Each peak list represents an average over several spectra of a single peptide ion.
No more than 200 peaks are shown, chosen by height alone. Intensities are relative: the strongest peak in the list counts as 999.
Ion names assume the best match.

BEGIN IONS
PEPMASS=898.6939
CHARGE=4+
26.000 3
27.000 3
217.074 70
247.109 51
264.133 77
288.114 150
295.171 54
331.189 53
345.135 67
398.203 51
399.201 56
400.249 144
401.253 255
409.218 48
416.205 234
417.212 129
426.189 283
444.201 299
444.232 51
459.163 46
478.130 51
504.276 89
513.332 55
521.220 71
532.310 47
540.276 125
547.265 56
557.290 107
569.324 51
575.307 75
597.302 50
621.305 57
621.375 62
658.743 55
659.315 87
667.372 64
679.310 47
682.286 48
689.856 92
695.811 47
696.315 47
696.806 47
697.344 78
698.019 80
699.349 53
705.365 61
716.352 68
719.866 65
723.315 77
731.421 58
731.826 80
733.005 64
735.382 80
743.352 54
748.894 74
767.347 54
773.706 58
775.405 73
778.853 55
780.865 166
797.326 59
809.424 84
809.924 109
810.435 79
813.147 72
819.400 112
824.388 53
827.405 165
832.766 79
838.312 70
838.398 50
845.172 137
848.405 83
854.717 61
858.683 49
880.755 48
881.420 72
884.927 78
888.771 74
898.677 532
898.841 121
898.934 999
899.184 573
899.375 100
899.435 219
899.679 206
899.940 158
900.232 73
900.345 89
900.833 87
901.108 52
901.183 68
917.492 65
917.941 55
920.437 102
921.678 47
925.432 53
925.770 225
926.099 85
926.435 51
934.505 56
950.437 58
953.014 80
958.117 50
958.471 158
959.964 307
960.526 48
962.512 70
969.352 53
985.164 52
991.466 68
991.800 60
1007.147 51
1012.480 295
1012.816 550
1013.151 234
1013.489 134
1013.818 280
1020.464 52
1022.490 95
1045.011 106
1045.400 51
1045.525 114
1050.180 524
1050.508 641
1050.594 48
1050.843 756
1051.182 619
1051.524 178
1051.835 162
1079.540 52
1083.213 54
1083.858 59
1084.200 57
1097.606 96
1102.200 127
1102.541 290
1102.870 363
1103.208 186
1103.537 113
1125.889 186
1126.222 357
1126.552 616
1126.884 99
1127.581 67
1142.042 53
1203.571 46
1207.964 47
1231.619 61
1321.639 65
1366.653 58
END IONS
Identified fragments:
- y3, 409.218
- y5, 621.375
- y7 2+, 444.232
- y9, 1097.606
- y14 2+, 809.424
- y16 3+, 621.305
- y17 2+, 959.964
- y19 2+, 1045.011
- y24 2+, 1321.639
- y24 3+, 881.420
- y26 3+, 958.117
- y27 3+, 1012.480
- y28 3+, 1050.180
- y29 3+, 1083.213
- y30 3+, 1102.200
- y31 3+, 1125.889
- b2, 217.074
- b3, 288.114
- b4, 345.135
- b5, 444.201
- b6, 557.290
- b8, 819.400
- b9, 950.437
- b13 2+, 695.811
- b15 2+, 780.865
- b5-H2O, 426.189
- b14-H2O 2+, 743.352
- a5, 416.205
- precursor 4+, 898.677
- a5 M+1, 417.212
- b13 2+ M+1, 696.315
- b13 2+ M+2, 696.806
- y14 2+ M+1, 809.924
- y14 2+ M+2, 810.435
- precursor 4+ M+1, 898.934
- precursor 4+ M+2, 899.184
- precursor 4+ M+3, 899.435
- y27 3+ M+1, 1012.816
- y27 3+ M+2, 1013.151
- y27 3+ M+3, 1013.489
- y19 2+ M+1, 1045.525
- y28 3+ M+1, 1050.508
- y28 3+ M+2, 1050.843
- y28 3+ M+3, 1051.182
- y30 3+ M+1, 1102.541
- y30 3+ M+2, 1102.870
- y30 3+ M+3, 1103.208
- y31 3+ M+1, 1126.222
- y31 3+ M+2, 1126.552
- y31 3+ M+3, 1126.884
Possible identities:
  SEAGVIYVMTHDSIGLGEDGPTHQPIEHLVSFR - 90%
Mods: none | Calculated monoisotopic mass: 3590.7464 Da | Protein: Transketolase, chloroplastic (Q7SIC9) | Protein positions: 464-496 | Species: Zea mays | Order not shown by the fragments: S1-E2, T10-S13, E18-D19, G20-Q24, P25-I26, E27-H28, L29-V30, S31-R33

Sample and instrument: Sample origin: Zea mays. The data were collected using CID fragmentation.